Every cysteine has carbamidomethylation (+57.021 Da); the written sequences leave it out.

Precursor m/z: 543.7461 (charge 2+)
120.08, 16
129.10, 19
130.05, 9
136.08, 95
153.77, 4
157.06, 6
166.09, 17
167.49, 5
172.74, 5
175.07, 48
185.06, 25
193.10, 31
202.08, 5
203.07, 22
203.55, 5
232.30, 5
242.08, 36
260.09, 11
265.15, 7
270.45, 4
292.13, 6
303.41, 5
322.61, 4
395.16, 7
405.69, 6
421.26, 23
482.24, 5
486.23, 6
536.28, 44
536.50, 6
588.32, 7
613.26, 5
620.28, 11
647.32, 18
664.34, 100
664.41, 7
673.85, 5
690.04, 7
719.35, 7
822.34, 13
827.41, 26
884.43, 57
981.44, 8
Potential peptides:
- DSGYQDRVF (secure, 99%)
Precursor mass error: -0.1 ppm
Cleavages seen: 8 of 8
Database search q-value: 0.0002
Protein: Cyclin-dependent kinase 9 (LOC113505617, A0A7E5WUI6)
Residues: 394-402
Ions assigned: 120.08 Imm-F, 136.08 Imm-Y, 166.09 y1, 175.07 a2, 185.06 b2-H2O, 203.07 b2, 242.08 b3-H2O, 260.09 b3, 265.15 y2, 292.13 int YQ, 405.69 y6-NH3²⁺, 421.26 y3, 486.23 y8²⁺, 536.28 y4, 647.32 y5-NH3, 664.34 y5, 822.34 b7, 827.41 y6, 884.43 y7

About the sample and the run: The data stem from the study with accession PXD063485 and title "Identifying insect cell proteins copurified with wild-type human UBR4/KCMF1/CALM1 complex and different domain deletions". Sampled organism(s): Trichoplusia ni. Conditions of this sample: strain: High Five cells; material: purified recombinant human UBR4/KCMF1/CALM1 complex with copurified insect proteins; extract: HisTrap affinity and size-exclusion purification. The protein sample was treated with Asp-N for digestion. These are HCD spectra acquired on Orbitrap Exploris 480.